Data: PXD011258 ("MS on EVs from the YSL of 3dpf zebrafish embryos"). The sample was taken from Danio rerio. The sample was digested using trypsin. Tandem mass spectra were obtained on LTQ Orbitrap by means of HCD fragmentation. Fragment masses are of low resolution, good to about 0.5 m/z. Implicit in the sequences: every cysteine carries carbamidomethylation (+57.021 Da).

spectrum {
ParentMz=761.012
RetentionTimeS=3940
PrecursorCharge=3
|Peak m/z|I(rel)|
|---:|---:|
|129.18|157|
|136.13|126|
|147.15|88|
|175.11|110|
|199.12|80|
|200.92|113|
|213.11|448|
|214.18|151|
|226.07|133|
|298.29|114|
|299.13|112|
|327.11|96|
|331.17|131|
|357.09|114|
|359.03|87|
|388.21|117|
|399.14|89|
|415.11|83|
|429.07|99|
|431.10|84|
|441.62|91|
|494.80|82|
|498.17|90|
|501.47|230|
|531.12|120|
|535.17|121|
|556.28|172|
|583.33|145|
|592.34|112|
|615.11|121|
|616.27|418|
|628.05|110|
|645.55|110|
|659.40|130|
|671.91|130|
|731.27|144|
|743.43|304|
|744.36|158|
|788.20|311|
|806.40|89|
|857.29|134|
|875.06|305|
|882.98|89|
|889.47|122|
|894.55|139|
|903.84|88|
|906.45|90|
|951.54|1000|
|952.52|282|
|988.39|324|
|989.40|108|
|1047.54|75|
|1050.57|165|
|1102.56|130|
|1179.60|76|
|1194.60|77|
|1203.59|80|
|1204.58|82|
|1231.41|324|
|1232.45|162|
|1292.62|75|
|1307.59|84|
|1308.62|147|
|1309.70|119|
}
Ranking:
1. REDEEESLNEVGYDDIGGVR 0.99
PTMs: none | Elemental formula: C93H145N27O40 | Calculated mass: 2280.0142 Da | Cleavages seen: 14 of 19 | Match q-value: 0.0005 | Protein match: Transitional endoplasmic reticulum ATPase (vcp, Q7ZU99) | Protein's organism: Danio rerio | Observed mass: 2280.014 Da
Peak identities: y1 = 175.11; y3 = 331.17; y4 = 388.21; y5 = 501.47; y6 = 616.27; y7 = 731.27; y8 = 894.55; y9 = 951.54; y10 = 1050.57; y11 = 1179.60; b5 = 659.40; b6 = 788.20; b7 = 875.06; b8 = 988.39; b8 2+ = 494.80; b9 = 1102.56; b10 = 1231.41; b7-H2O = 857.29; a1 = 129.18; imm. Y = 136.13; y9 13C = 952.52; b8 13C = 989.40; b10 13C = 1232.45